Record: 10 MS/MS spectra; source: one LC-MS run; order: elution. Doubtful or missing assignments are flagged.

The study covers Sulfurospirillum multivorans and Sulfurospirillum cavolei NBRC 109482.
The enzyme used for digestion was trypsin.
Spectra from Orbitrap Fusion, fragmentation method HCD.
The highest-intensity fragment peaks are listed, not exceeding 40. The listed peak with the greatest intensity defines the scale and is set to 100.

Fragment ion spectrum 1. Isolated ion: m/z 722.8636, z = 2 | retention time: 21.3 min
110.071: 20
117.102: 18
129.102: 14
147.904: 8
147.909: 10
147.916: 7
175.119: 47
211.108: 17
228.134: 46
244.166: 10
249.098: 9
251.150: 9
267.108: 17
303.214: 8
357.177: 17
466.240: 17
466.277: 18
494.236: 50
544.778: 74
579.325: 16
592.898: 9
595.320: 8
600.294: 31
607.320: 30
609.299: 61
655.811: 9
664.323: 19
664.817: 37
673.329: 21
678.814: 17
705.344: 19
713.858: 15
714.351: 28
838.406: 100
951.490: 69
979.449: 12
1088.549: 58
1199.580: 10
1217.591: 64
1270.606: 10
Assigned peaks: 175.119 (y1) | 303.214 (y2) | 466.277 (y3) | 595.320 (y4) | 838.406 (y6) | 951.490 (y7) | 1088.549 (y8) | 544.778 (y8++) | 1217.591 (y9) | 609.299 (y9++) | 673.329 (y10++) | 228.134 (b2) | 357.177 (b3) | 494.236 (b4) | 607.320 (b5) | 979.449 (b8) | 1270.606 (b10) | 1199.580 (y9-H2O) | 600.294 (y9-H2O++) | 664.323 (y10-H2O++) | 664.817 (y10-NH3++) | 211.108 (b2-NH3) | 466.240 (a4) | 579.325 (a5) | 713.858 (p-H2O++) | 714.351 (p-NH3++) | 249.098 (internal-EH-H2O) | 251.150 (internal-HI) | 267.108 (internal-EH) | 110.071 (H immonium)
Sequences that fit:
* VQEHIDQEYKR (0.99)
Modified residues: none; Theoretical neutral mass: 1443.7106 Da; Cleavages seen: 9 of 10; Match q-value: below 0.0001; Neutral mass: 1443.713 Da

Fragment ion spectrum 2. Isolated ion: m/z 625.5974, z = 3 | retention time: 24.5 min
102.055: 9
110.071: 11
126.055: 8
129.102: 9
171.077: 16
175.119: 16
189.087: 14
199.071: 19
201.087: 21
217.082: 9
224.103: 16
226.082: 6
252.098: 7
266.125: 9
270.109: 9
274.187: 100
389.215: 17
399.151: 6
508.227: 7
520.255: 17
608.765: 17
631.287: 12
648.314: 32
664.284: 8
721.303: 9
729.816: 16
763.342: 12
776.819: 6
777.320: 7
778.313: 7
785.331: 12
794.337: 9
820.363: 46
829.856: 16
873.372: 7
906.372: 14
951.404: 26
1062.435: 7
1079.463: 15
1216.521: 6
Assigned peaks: 175.119 (y1) | 274.187 (y2) | 389.215 (y3) | 520.255 (y4) | 648.314 (y5) | 763.342 (y6) | 820.363 (y7) | 951.404 (y8) | 1079.463 (y9) | 1216.521 (y10) | 608.765 (y10++) | 729.816 (y12++) | 794.337 (y13++) | 829.856 (y14++) | 873.372 (y15++) | 217.082 (b2) | 631.287 (y5-NH3) | 1062.435 (y9-NH3) | 664.284 (y11-NH3++) | 721.303 (y12-NH3++) | 785.331 (y13-H2O++) | 199.071 (b2-H2O) | 270.109 (b3-H2O) | 399.151 (b4-H2O) | 778.313 (b7-H2O) | 906.372 (b8-H2O) | 102.055 (a1) | 189.087 (a2) | 201.087 (internal-AE) | 266.125 (internal-QH) | 508.227 (internal-NQHQ) | 110.071 (H immonium)
Sequences that fit:
* ESAENQHQMGDQMDVR (0.99)
Modified residues: none; Theoretical neutral mass: 1873.7683 Da; Cleavages seen: 14 of 15; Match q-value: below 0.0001; Neutral mass: 1873.770 Da

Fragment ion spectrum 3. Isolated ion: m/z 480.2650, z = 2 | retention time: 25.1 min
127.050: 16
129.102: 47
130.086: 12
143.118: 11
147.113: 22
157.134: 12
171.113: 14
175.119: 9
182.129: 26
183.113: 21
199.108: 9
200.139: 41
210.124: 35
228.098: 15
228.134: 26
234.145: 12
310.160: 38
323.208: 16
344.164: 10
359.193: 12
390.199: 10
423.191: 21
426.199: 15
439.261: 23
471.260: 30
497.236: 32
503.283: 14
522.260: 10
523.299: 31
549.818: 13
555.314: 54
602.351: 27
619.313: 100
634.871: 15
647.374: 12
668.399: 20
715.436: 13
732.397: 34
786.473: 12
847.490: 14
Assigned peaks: 147.113 (y1) | 423.191 (y3) | 522.260 (y4) | 619.313 (y5) | 310.160 (y5++) | 732.397 (y6) | 228.134 (b2) | 129.102 (y1-H2O) | 130.086 (y1-NH3) | 555.314 (y5-CH4SO) | 668.399 (y6-CH4SO) | 210.124 (b2-H2O) | 323.208 (b3-H2O) | 200.139 (a2) | 471.260 (p-H2O++) | 344.164 (internal-PVM(+15.99))
Sequences that fit:
* QVIPVM(+15.99)EK (0.99)
Modified residues: oxidation on M6; Theoretical neutral mass: 958.5158 Da; Cleavages seen: 5 of 7; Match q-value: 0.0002; Neutral mass: 958.515 Da
Probably co-isolated: SSAIVLNEK (2+), giving 359.193 (b4) | 390.199 (y3) | 503.283 (y4) | 602.351 (y5) | 715.436 (y6) | 786.473 (y7)

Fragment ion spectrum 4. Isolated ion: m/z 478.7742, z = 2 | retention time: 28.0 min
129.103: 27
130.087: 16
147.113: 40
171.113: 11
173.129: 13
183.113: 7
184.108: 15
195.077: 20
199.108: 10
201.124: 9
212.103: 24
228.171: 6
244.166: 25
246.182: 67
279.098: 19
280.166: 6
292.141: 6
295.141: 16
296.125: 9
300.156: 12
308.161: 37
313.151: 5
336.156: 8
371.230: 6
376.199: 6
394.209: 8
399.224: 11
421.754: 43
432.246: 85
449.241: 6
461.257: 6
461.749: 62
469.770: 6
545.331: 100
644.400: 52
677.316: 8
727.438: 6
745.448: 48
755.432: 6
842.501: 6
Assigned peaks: 147.113 (y1) | 246.182 (y2) | 432.246 (y4) | 545.331 (y5) | 644.400 (y6) | 745.448 (y7) | 842.501 (y8) | 421.754 (y8++) | 212.103 (b2) | 313.151 (b3) | 129.103 (y1-H2O) | 130.087 (y1-NH3) | 228.171 (y2-H2O) | 727.438 (y7-H2O) | 195.077 (b2-NH3) | 295.141 (b3-H2O) | 296.125 (b3-NH3) | 394.209 (b4-H2O) | 184.108 (a2) | 469.770 (p-H2O++) | 171.113 (internal-IG) | 173.129 (internal-TV-CO) | 183.113 (internal-TV-H2O) | 199.108 (internal-PT) | 201.124 (internal-TV) | 300.156 (internal-IGE) | 371.230 (internal-TVIG) | 399.224 (internal-VIGE)
Sequences that fit:
* NPTVIGEVK (0.99)
Modified residues: none; Theoretical neutral mass: 955.5338 Da; Cleavages seen: 7 of 8; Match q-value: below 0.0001; Neutral mass: 955.534 Da

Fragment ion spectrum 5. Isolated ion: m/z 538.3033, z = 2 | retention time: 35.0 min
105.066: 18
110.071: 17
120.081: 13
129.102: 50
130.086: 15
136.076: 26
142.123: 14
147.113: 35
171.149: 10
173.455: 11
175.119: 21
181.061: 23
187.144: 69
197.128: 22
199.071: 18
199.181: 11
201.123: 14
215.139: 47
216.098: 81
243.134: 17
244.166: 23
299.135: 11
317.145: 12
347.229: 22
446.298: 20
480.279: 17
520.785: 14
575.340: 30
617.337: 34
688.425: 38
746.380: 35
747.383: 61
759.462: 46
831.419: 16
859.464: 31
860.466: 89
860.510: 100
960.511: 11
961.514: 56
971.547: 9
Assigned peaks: 147.113 (y1) | 347.229 (y3) | 446.298 (y4) | 575.340 (y5) | 688.425 (y6) | 759.462 (y7) | 860.510 (y8) | 216.098 (b2) | 317.145 (b3) | 129.102 (y1-H2O) | 130.086 (y1-NH3) | 971.547 (y9-NH3) | 199.071 (b2-NH3) | 299.135 (b3-H2O)
Sequences that fit:
* SQTAIEVSIK (0.99)
Modified residues: none; Theoretical neutral mass: 1074.5921 Da; Cleavages seen: 7 of 9; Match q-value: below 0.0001; Neutral mass: 1074.592 Da

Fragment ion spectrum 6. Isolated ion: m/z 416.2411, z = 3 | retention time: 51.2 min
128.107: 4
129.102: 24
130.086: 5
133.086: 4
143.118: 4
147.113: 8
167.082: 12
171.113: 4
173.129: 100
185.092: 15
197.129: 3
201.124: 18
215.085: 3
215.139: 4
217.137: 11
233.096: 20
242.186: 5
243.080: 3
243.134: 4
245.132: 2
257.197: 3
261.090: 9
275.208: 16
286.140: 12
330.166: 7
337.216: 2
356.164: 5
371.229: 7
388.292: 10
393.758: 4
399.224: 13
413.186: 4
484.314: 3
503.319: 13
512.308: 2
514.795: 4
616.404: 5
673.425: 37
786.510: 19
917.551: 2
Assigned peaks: 147.113 (y1) | 275.208 (y2) | 388.292 (y3) | 503.319 (y4) | 616.404 (y5) | 673.425 (y6) | 337.216 (y6++) | 786.510 (y7) | 393.758 (y7++) | 917.551 (y8) | 201.124 (b2) | 330.166 (b3) | 129.102 (y1-H2O) | 130.086 (y1-NH3) | 257.197 (y2-H2O) | 514.795 (y9-H2O++) | 173.129 (a2) | 143.118 (internal-LG-CO) | 171.113 (internal-LG) | 215.139 (internal-LE-CO) | 217.137 (internal-ML-CO) | 233.096 (internal-EM-CO) | 242.186 (internal-IK) | 243.080 (internal-EM-H2O) | 243.134 (internal-LE) | 245.132 (internal-ML) | 261.090 (internal-EM) | 286.140 (internal-GLD) | 399.224 (internal-LGLD)
Sequences that fit:
* SLEMLGLDIKK (0.99)
Modified residues: none; Theoretical neutral mass: 1245.7003 Da; Cleavages seen: 9 of 10; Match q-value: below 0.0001; Neutral mass: 1245.701 Da

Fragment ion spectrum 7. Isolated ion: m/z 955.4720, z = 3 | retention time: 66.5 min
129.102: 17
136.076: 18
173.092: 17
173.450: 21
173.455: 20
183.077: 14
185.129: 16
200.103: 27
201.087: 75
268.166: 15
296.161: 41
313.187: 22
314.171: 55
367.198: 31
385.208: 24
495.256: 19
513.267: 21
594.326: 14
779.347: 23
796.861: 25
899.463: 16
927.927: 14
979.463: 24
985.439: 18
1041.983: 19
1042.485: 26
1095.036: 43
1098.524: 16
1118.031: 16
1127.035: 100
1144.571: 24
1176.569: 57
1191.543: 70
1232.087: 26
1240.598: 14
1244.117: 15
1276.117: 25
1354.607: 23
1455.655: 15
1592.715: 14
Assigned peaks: 779.347 (y7) | 979.463 (y9) | 1191.543 (y11) | 1354.607 (y12) | 1455.655 (y13) | 1592.715 (y14) | 796.861 (y14++) | 927.927 (y16++) | 985.439 (y17++) | 1041.983 (y18++) | 1098.524 (y19++) | 1127.035 (y20++) | 1176.569 (y21++) | 1240.598 (y22++) | 1276.117 (y23++) | 201.087 (b2) | 314.171 (b3) | 385.208 (b4) | 513.267 (b5) | 1095.036 (y20-CH4SO++) | 1118.031 (y20-H2O++) | 1144.571 (y21-CH4SO++) | 1232.087 (y22-NH3++) | 1244.117 (y23-CH4SO++) | 183.077 (b2-H2O) | 296.161 (b3-H2O) | 367.198 (b4-H2O) | 495.256 (b5-H2O) | 594.326 (b6-H2O) | 173.092 (a2) | 185.129 (internal-AL) | 200.103 (internal-AQ) | 313.187 (internal-LAQ) | 136.076 (Y immonium) | 1042.485 (y18++ iso1)
Sequences that fit:
* EALAQVGLIDYVHTYPDSLSGGM(+15.99)QQR (0.99)
Modified residues: oxidation on M23; Theoretical neutral mass: 2863.3811 Da; Cleavages seen: 15 of 25; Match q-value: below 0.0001; Neutral mass: 2863.394 Da

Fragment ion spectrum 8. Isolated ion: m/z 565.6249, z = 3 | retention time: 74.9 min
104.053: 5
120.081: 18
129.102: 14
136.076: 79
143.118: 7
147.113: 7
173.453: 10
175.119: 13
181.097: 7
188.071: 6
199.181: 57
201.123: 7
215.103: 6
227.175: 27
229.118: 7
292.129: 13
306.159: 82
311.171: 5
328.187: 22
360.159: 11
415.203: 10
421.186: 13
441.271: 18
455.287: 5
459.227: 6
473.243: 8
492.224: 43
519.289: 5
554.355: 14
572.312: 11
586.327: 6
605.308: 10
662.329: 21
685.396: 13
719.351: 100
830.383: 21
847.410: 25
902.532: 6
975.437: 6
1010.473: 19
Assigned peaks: 175.119 (y1) | 306.159 (y2) | 421.186 (y3) | 492.224 (y4) | 605.308 (y5) | 662.329 (y6) | 719.351 (y7) | 847.410 (y8) | 1010.473 (y9) | 227.175 (b2) | 441.271 (b4) | 554.355 (b5) | 685.396 (b6) | 830.383 (y8-NH3) | 415.203 (y8-H2O++) | 199.181 (a2) | 201.123 (internal-DL-CO) | 215.103 (internal-VD) | 229.118 (internal-DL) | 292.129 (internal-YQ) | 328.187 (internal-IVD) | 360.159 (internal-DLM) | 459.227 (internal-VDLM) | 104.053 (M immonium) | 136.076 (Y immonium)
Sequences that fit:
* LIVDLMYQGGIADMR (0.99)
Modified residues: none; Theoretical neutral mass: 1693.8531 Da; Cleavages seen: 12 of 14; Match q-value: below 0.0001; Neutral mass: 1693.853 Da

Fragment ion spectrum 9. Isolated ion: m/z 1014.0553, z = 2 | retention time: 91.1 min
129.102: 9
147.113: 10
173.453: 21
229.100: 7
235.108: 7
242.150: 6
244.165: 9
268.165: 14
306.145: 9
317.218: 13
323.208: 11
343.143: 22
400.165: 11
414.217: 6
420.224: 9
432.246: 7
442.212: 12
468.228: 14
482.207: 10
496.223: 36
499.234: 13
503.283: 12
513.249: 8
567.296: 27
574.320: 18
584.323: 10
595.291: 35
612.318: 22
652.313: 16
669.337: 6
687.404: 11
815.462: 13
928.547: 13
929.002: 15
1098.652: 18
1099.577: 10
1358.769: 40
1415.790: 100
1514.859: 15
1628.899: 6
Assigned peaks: 147.113 (y1) | 317.218 (y3) | 432.246 (y4) | 503.283 (y5) | 574.320 (y6) | 687.404 (y7) | 815.462 (y8) | 928.547 (y9) | 1098.652 (y11) | 1358.769 (y13) | 1415.790 (y14) | 1514.859 (y15) | 1628.899 (y16) | 929.002 (y18++) | 268.165 (b3) | 513.249 (b5) | 612.318 (b6) | 669.337 (b7) | 129.102 (y1-H2O) | 496.223 (b5-NH3) | 595.291 (b6-NH3) | 652.313 (b7-NH3) | 584.323 (a6) | 229.100 (internal-PM) | 242.150 (internal-LQ) | 343.143 (internal-PMN) | 400.165 (internal-GPMN) | 442.212 (internal-PMNV) | 499.234 (internal-PMNVG)
Sequences that fit:
* LGPMNVGPYGLLQLAADGIK (0.99)
Modified residues: none; Theoretical neutral mass: 2026.0921 Da; Cleavages seen: 15 of 19; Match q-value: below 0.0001; Neutral mass: 2026.096 Da

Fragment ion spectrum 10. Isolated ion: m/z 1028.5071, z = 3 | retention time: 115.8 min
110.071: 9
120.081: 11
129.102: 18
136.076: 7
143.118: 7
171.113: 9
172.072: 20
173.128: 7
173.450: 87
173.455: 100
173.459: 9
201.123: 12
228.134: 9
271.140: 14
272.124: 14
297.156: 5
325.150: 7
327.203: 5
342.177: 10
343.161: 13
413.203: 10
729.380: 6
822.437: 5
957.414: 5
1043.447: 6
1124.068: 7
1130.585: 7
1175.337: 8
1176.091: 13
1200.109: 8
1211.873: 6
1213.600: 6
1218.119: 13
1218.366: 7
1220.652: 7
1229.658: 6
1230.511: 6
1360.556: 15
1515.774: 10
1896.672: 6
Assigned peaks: 1043.447 (y9) | 1360.556 (y12) | 1213.600 (y22++) | 201.123 (b2) | 729.380 (b7) | 129.102 (y1-H2O) | 413.203 (b4-H2O) | 173.128 (a2) | 136.076 (Y immonium)
Sequences that fit:
* SLTEINATINVIVQNIMDASGQMSENYK (0.60)
Neutral mass: 3082.499 Da